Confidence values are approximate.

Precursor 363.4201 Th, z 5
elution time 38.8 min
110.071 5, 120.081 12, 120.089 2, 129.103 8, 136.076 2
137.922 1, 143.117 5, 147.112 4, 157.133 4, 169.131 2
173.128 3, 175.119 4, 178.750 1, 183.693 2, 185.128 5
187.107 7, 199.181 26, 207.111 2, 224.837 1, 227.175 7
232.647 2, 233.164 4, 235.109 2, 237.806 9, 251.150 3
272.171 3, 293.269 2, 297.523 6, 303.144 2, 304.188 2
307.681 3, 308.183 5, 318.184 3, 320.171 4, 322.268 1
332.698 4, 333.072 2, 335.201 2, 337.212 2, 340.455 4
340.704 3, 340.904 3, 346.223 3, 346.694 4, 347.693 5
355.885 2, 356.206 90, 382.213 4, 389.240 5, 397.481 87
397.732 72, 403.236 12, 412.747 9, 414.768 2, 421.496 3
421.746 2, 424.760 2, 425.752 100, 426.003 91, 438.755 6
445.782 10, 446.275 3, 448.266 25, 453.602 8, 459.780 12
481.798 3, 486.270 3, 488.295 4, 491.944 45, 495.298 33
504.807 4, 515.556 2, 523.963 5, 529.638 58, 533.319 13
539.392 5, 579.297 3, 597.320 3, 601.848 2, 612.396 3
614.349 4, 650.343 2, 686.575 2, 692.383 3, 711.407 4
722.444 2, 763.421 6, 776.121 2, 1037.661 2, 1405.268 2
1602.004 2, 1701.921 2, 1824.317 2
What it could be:
1. LILDRHGLALPWRPR (confidence 0.99)
Mods: none
Elemental formula: C84H137N27O18
Calculated monoisotopic mass: 1812.0635 Da
Precursor mass error: +0.3 ppm
Explained intensity: 42%
Precursor neutral mass: 1812.064 Da
Peak annotations: y1 +R at 175.119; y2 +P at 272.171; y4 +WR at 614.349; y4++ at 307.681; y5 +P at 711.407; y5++ at 356.206; y5+++ at 237.806; y6++ +L at 412.747; y7++ +A at 448.266; y8++ +L at 504.807; y9++ +G at 533.319; y9+++ at 355.885; y10++ +H at 601.848; y11+++ +R at 453.602; y12+++ +D at 491.944; y13+++ +L at 529.638; y13^5 at 318.184; b2 +LI at 227.175; b7++ at 403.236; b8++ +L at 459.780; b9++ +A at 495.298; y4-NH3 at 597.320; y5-NH3++ at 347.693; a2 at 199.181; internal LA-CO at 157.133; internal LA at 185.128; immonium H at 110.071

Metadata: Recorded for this sample: run type: standard. Acquired with HCD fragmentation. The sample consists of synthetic peptides.